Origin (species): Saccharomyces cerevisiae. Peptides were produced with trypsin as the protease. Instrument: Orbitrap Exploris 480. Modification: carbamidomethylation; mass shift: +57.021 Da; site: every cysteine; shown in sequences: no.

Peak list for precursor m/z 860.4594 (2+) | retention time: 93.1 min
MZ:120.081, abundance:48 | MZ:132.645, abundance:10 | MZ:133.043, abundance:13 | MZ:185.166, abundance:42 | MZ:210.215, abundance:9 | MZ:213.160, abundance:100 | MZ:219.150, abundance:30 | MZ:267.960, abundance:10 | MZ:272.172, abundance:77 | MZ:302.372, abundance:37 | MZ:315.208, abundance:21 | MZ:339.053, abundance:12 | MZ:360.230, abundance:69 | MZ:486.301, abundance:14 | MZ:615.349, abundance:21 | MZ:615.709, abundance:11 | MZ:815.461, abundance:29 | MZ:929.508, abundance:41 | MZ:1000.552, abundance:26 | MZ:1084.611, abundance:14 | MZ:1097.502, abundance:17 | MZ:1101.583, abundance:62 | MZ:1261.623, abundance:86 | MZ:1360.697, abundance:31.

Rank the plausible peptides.
VLFVCTANSLETIPR 99%

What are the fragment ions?
213.160  b2
1261.623  y11
272.172  y2
360.230  b3
1101.583  y10
120.081  immonium F
185.166  a2
929.508  y8
1360.697  y12
815.461  y7
1000.552  y9
615.349  y5
486.301  y4
133.043  immonium C(cam)